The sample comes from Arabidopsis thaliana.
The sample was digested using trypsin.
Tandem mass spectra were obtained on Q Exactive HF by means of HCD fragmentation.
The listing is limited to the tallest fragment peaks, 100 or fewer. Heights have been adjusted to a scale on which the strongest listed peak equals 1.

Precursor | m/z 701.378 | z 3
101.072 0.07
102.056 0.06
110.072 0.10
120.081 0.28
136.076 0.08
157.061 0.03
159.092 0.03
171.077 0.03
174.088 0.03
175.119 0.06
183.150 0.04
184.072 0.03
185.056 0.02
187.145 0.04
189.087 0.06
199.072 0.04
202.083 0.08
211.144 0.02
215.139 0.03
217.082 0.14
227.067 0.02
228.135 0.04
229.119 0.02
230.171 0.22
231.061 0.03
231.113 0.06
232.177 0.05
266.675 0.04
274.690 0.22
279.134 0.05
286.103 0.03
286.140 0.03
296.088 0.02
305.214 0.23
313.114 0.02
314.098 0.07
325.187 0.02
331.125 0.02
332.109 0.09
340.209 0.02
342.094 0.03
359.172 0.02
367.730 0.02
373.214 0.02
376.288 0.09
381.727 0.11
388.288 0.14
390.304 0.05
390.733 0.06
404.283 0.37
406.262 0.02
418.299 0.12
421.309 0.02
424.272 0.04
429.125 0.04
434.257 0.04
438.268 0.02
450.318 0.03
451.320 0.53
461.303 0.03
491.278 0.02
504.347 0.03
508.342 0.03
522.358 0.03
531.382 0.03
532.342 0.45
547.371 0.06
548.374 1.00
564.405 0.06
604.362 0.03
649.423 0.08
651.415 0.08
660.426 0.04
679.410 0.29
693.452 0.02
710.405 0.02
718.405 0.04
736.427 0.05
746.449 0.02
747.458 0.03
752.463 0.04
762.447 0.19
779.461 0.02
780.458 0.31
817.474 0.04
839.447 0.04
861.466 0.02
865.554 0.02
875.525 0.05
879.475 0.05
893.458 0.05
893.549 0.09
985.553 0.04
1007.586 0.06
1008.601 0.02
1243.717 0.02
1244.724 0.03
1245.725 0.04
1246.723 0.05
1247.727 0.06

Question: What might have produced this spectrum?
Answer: [TMTpro]-VQFTLNSEDDTPK[TMTpro]
Posterior probability: 99%

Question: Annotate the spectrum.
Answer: y1 451.320 | y2 548.374 | y2^2 274.690 | y3 649.423 | y5 879.475 | b1 404.283 | b2 532.342 | b3 679.410 | b4 780.458 | b5 893.549 | b6 1007.586 | y5-18 861.466 | b4-18 762.447 | b5-18 875.525 | a1 376.288 | a2 504.347 | a3 651.415 | a4 752.463 | internal NS-28 174.088 | internal NS-18 184.072 | internal TL-28 187.145 | internal SE-28 189.087 | internal SE-18 199.072 | internal NS 202.083 | internal TL 215.139 | internal SE 217.082 | internal LN 228.135 | internal DD 231.061 | internal NSE-18 313.114 | internal SED-18 314.098 | internal NSE 331.125 | internal SED 332.109 | Q immonium 101.072 | E immonium 102.056 | F immonium 120.081 | cleaved tag 305.214

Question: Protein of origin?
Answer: Nuclear pore complex protein GP210 (GB210, F4KHD8), residues 464 to 476 (other genes whose proteins hold it: 3).

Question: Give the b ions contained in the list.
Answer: b1, b2, b3, b4, b5 and b6.

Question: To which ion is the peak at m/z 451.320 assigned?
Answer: The peak at m/z 451.320 belongs to y1, i.e. the last residue (K), charge 1+.